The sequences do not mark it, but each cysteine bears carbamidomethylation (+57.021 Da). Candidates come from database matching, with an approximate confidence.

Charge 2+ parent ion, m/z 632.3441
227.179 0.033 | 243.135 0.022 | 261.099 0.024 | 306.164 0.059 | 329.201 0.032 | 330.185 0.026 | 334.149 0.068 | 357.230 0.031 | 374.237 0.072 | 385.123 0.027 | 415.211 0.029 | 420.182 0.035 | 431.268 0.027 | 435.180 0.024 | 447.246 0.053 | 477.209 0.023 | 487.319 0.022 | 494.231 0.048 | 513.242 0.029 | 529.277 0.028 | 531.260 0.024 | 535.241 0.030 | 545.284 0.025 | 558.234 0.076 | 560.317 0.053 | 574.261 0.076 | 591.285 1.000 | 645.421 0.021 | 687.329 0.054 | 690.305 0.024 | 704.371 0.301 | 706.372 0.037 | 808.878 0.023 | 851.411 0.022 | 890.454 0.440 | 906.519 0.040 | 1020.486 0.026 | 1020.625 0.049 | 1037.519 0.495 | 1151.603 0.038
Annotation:
y5	591.29
y8	1037.52
y7	890.45
y6	704.37
y5-NH3	574.26
b3	374.24
b4	560.32
y4	494.23
y3-NH3	420.18
b2	227.18
y8-NH3	1020.49
y4-NH3	477.21
Peptide candidates: {"LIFWLPGFDR": "very strong, 99%"}
PTMs: none | Theoretical neutral mass: 1262.6812 Da | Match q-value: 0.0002 | From protein: Glycerophosphodiester phosphodiesterase domain-containing protein 4 (Gdpd4, Q3TT99) | Taxon: Mus musculus | Measured neutral mass: 1262.674 Da | Residues whose order the peaks leave open: G7-R10

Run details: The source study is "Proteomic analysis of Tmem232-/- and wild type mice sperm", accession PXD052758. Species: Mus musculus. Sample details: material: sperm from caudal epididymis; time: 8 weeks old; multiplexed genotypes: Tmem232 knockout and wild type. Protein digestion was performed with trypsin. The spectra were recorded on timsTOF Pro. Processing: isotope clusters collapsed and converted to charge 1; other peaks left as measured.